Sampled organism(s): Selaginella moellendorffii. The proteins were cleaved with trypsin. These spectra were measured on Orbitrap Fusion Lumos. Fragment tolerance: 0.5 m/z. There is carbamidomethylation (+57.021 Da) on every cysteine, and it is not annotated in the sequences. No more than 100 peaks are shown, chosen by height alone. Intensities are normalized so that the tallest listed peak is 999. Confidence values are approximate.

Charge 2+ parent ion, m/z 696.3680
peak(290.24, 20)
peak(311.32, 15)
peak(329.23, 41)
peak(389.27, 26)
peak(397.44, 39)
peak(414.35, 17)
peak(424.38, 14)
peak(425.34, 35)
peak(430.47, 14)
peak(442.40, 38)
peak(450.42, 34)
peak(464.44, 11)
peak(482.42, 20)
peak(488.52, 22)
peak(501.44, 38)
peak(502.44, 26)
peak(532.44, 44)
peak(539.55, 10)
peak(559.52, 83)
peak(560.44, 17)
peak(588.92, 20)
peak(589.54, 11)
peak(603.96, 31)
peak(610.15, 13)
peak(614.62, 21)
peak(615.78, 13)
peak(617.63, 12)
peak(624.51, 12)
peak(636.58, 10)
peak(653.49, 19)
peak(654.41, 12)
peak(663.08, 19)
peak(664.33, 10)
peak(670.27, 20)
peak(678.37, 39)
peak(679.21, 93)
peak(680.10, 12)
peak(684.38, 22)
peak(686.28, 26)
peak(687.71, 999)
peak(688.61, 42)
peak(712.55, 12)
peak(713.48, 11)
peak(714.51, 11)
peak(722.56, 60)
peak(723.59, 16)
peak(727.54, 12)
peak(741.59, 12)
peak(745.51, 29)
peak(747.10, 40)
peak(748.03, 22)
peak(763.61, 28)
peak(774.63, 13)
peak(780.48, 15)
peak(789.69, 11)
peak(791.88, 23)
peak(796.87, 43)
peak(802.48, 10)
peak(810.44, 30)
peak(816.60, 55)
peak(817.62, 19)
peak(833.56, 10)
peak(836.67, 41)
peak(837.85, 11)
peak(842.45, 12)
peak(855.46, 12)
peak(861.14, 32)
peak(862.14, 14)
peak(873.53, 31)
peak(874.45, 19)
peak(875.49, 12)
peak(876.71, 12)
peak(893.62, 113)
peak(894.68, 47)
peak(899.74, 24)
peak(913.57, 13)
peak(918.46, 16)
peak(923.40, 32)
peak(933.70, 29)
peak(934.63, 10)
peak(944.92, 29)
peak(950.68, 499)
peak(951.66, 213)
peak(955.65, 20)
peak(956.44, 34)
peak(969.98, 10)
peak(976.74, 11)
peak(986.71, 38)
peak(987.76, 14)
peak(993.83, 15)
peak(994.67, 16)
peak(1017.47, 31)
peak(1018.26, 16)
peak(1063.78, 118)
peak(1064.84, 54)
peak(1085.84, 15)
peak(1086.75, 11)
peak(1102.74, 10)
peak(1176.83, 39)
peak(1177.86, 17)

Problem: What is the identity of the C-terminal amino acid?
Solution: R, arginine.

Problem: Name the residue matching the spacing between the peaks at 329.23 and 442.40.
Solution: gap=113.17; residue=leucine or isoleucine (L/I); residue mass=113.08

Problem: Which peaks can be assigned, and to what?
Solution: 687.71 precursor-H2O 2+, 950.68 y9, 951.66 y9 isotope, 1063.78 y10, 893.62 y8, 559.52 y5, 722.56 y6, 816.60 b8-NH3, 1064.84 y10 isotope, 894.68 y8 isotope, 532.44 y10 2+, 329.23 b3, 836.67 y7, 1176.83 y11, 986.71 b10-NH3, 442.40 b4, 425.34 b4-NH3, 873.53 b9-NH3, 933.70 y9-NH3, 389.27 y3, 502.44 y4, 290.24 y2, 482.42 b5-NH3, 817.62 b8-NH3 isotope, 874.45 b9-NH3 isotope, 1177.86 y11 isotope, 560.44 y5 isotope, 723.59 y6 isotope, 987.76 b10-NH3 isotope, 837.85 y7 isotope, 934.63 y9-NH3 isotope

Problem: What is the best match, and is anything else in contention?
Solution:
1) QSLIGGNYGLVDR [99%]

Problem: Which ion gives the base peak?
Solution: What appears at m/z 687.71 is precursor-H2O 2+, namely the whole peptide after loss of water.

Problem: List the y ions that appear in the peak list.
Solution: y2, y3, y4, y5, y6, y7, y8, y9, y10 and y11.

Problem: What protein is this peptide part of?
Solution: Beta-glucuronidase C-terminal domain-containing protein (SELMODRAFT_105931, D8S0W9), residues 331 to 343.